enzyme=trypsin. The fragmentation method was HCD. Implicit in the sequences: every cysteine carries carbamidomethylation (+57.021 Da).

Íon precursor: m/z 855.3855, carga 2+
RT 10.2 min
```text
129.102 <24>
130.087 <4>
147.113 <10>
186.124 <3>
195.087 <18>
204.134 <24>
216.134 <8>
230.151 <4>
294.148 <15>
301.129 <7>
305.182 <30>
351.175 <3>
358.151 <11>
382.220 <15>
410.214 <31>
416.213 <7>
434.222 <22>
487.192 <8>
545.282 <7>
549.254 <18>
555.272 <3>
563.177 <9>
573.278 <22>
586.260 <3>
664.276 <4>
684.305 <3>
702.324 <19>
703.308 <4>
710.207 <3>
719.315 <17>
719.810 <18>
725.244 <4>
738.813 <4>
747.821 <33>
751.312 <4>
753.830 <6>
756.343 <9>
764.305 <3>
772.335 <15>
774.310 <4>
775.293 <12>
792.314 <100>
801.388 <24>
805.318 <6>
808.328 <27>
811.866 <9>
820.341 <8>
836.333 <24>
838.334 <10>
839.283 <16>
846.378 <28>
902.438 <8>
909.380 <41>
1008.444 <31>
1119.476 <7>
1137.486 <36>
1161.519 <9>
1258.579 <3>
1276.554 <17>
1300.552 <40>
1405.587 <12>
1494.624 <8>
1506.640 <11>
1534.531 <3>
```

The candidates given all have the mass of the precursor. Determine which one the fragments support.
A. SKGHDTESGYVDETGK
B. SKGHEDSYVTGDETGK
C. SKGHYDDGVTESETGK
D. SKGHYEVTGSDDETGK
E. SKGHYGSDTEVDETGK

Option: D; peptide: SKGHYEVTGSDDETGK. Matched b and y ions stand at 18 for A, 19 for B, 18 for C, 28 for D and 20 for E.

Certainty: 0.99
Peak labels: 909.380 y(9) | 1300.552 y(12) | 1137.486 y(11) | 747.821 y(14)²⁺ | 1008.444 y(10) | 410.214 b(4) | 305.182 y(3) | 846.378 precursor-H2O²⁺ | 808.328 y(8) | 129.102 y(1)-H2O | 204.134 y(2) | 801.388 b(7) | 573.278 b(5) | 434.222 y(4) | 702.324 b(6) | 719.810 y(13)²⁺ 13C | 195.087 int. GH | 549.254 y(5) | 719.315 y(13)²⁺ | 1276.554 b(12) | 382.220 a(4) | 1405.587 b(13) | 1506.640 b(14) | 358.151 int. GHY | 147.113 y(1) | 1161.519 b(11) | 811.866 y(15)²⁺ | 1494.624 y(14) | 216.134 b(2) | 902.438 b(8) | 487.192 int. GHYE | 301.129 int. HY | 416.213 y(4)-H2O | 1119.476 y(11)-H2O | 545.282 a(5) | 753.830 b(14)²⁺ | 738.813 y(14)-H2O²⁺ | 130.087 y(1)-NH3 | 703.308 b(13)²⁺ | 664.276 y(6) | 751.312 y(7) | 186.124 y(2)-H2O | 684.305 b(6)-H2O | 555.272 b(5)-H2O